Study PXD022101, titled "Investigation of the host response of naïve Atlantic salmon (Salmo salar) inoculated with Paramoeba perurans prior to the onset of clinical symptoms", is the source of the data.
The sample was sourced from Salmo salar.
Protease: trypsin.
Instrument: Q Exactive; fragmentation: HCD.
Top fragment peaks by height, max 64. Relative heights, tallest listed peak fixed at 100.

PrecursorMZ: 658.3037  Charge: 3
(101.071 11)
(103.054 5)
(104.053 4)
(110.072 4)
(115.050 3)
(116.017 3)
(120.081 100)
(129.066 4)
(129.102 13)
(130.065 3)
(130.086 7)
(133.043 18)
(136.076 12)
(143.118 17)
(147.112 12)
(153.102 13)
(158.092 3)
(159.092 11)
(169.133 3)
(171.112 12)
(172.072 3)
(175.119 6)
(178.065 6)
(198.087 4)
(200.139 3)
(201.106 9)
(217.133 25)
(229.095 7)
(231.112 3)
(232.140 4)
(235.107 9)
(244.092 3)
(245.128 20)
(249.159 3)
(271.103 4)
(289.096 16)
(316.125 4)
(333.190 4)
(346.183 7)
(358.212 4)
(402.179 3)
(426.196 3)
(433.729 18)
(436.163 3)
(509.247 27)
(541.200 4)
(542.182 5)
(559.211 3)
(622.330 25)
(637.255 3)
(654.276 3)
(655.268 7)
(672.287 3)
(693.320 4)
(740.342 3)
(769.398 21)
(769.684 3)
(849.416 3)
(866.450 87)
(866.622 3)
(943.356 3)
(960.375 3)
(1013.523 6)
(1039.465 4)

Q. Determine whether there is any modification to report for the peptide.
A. Yes - deamidation on N5 and carbamidomethylation on C9.

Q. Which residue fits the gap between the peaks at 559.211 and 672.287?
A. The spacing of 113.076 matches leucine or isoleucine (L/I), whose residue mass is 113.084.

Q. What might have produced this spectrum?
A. GGNSN(deam)GALC(cam)QFPFLYNGR
Confidence: high

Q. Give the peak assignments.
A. 101.07 (imm(Q)), 115.05 (b2), 120.08 (imm(F)), 129.07 (internal GA), 133.04 (imm(C(cam))), 136.08 (imm(Y)), 158.09 (y1-NH3), 172.07 (internal GN), 175.12 (y1), 217.13 (internal FP-CO), 229.10 (b3), 232.14 (y2), 244.09 (internal N(deam)GA), 245.13 (internal FP), 289.10 (internal C(cam)Q), 316.13 (b4), 346.18 (y3), 358.21 (internal PFL), 402.18 (internal LC(cam)Q), 433.73 (y7²⁺), 436.16 (internal C(cam)QF), 509.25 (y4), 541.20 (b7-H2O), 542.18 (b7-NH3), 559.21 (b7), 622.33 (y5), 655.27 (b8-NH3), 672.29 (b8), 769.40 (y6), 866.45 (y7), 943.36 (b10-NH3), 960.38 (b10), 1013.52 (y8)

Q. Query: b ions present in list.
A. b2, b3, b4, b7, b8 and b10.